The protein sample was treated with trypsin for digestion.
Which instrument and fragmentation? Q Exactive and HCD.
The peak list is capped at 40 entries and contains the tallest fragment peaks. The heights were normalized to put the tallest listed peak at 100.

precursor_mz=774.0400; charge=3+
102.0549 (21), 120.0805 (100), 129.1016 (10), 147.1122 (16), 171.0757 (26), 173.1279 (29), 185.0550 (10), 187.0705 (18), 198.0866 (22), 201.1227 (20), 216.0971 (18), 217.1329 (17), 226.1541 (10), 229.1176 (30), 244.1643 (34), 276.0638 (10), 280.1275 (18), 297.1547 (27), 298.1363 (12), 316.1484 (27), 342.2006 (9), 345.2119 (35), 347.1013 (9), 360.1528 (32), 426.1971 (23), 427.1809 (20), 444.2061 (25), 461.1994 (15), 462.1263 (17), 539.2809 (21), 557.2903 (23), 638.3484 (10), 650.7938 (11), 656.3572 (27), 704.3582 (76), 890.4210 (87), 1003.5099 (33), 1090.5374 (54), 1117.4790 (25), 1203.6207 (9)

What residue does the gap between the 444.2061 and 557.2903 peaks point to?
Taking the difference yields 113.0842, in agreement with leucine or isoleucine (L/I), residue mass 113.0841.

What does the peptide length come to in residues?
21 residues in total.

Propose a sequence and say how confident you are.
QSVEIVDC[Carbamidomethyl]GELSLDAPFDTPK [99%]

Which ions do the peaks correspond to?
imm. F: 120.0805
y(8): 890.4210
y(6): 704.3582
y(10): 1090.5374
y(3): 345.2119
y(2): 244.1643
y(9): 1003.5099
int PFD: 360.1528
int VE: 229.1176
int LS-CO: 173.1279
b(3)-H2O: 297.1547
b(6): 656.3572
int SVE: 316.1484
b(4): 444.2061
b(10): 1117.4790
b(4)-H2O: 426.1971
b(5): 557.2903
b(2)-H2O: 198.0866
imm. E: 102.0549
b(5)-H2O: 539.2809
int LS: 201.1227
b(4)-NH3: 427.1809
int GE: 187.0705
b(2): 216.0971
int DC[Carbamidomethyl]GE: 462.1263
y(1): 147.1122
int PFDT: 461.1994
b(3)-NH3: 298.1363
b(6)-H2O: 638.3484
int DC[Carbamidomethyl]: 276.0638
y(2)-H2O: 226.1541
y(1)-H2O: 129.1016
y(11): 1203.6207
int C[Carbamidomethyl]GE: 347.1013
int VEI: 342.2006

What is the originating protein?
Peptidyl-prolyl cis-trans isomerase (bma-cyn-5, A0A0J9XM43), residues 180 to 200; it is shared, with other genes numbering 2.

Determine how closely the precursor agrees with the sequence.
+1.8 ppm, based on a calculated m/z of 774.0386.

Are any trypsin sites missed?
No, none.

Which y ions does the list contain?
y1, y2, y3, y6, y8, y9, y10 and y11.